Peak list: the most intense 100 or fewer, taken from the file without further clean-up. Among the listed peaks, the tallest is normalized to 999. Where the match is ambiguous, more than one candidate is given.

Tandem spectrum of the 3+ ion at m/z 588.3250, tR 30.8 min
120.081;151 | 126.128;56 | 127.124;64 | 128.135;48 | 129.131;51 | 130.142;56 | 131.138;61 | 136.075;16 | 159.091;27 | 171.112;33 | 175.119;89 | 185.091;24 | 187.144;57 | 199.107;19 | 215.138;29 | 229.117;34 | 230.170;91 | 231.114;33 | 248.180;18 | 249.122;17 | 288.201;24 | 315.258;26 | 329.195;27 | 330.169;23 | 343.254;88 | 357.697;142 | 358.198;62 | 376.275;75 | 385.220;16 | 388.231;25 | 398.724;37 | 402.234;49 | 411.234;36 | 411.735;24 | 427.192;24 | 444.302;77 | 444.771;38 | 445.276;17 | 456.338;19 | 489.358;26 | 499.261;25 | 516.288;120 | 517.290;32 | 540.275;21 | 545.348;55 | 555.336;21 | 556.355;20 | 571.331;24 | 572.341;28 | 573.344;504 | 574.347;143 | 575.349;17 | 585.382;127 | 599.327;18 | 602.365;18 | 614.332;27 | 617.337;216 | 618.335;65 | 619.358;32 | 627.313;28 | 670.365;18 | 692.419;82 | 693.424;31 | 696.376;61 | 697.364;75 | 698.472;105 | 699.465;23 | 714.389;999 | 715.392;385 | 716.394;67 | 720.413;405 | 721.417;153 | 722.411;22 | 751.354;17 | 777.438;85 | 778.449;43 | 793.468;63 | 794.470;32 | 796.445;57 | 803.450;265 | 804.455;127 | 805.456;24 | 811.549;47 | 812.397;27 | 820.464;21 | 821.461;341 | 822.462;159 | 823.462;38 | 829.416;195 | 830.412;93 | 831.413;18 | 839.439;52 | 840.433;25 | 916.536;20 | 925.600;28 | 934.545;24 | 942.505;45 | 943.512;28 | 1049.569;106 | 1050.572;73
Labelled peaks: 175.119 y1+ +R | 288.201 y2+ +L | 516.288 y4+ +NN | 617.337 y5+ +T | 714.389 y6+ +P | 357.697 y6++ | 829.416 y7+ +D | 942.505 y8+ +L | 343.254 b1+ +(+229.16)-L | 444.302 b2+ +T | 573.344 b3+ +E | 720.413 b4+ +F | 821.461 b5+ +T | 934.545 b6+ +L | 1049.569 b7+ +D | 385.220 y3-NH3+ | 499.261 y4-NH3+ | 599.327 y5-H2O+ | 696.376 y6-H2O+ | 697.364 y6-NH3+ | 812.397 y7-NH3+ | 555.336 b3-H2O+ | 803.450 b5-H2O+ | 916.536 b6-H2O+ | 315.258 a1+ | 545.348 a3+ | 692.419 a4+ | 793.468 a5+ | 171.112 internal PT-CO | 187.144 internal TL-CO | 199.107 internal PT | 215.138 internal TL | 229.117 internal LD | 231.114 internal FT-H2O | 249.122 internal FT | 427.192 internal PTNN | 540.275 internal PTNNL | 120.081 F immonium | 230.170 cleaved tag | 126.128 reporter ion | 127.124 reporter ion | 128.135 reporter ion | 129.131 reporter ion | 130.142 reporter ion | 131.138 reporter ion | 358.198 y6++ isotope | 517.290 y4+ isotope | 574.347 b3+ isotope | 575.349 b3+ 2nd isotope | 618.335 y5+ isotope | 693.424 a4+ isotope | 715.392 y6+ isotope | 716.394 y6+ 2nd isotope | 721.417 b4+ isotope | 794.470 a5+ isotope | 804.455 b5-H2O+ isotope | 805.456 b5-H2O+ 2nd isotope | 822.462 b5+ isotope | 823.462 b5+ 2nd isotope | 943.512 y8+ isotope | 1050.572 b7+ isotope
Leading candidate: (+229.16)-LTEFTLDPTNNLR
How sure: 99%
Other candidates: none
Mods: a TMT 6/10/11-plex tag on the N-terminus
Formula: C75[13C]4H128N19[15N]O25
Theoretical neutral mass: 1761.9464 Da
Precursor error: +3.8 ppm
Intensity explained: 82%
Bond coverage: 11 of 12
Measured neutral mass: 1761.953 Da
Residues the ladder does not order: none

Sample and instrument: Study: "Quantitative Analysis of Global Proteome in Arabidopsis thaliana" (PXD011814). The sample was sourced from Arabidopsis thaliana. Sample conditions: material: seedling. Proteins were subjected to digestion with trypsin. Setup: Q Exactive, HCD.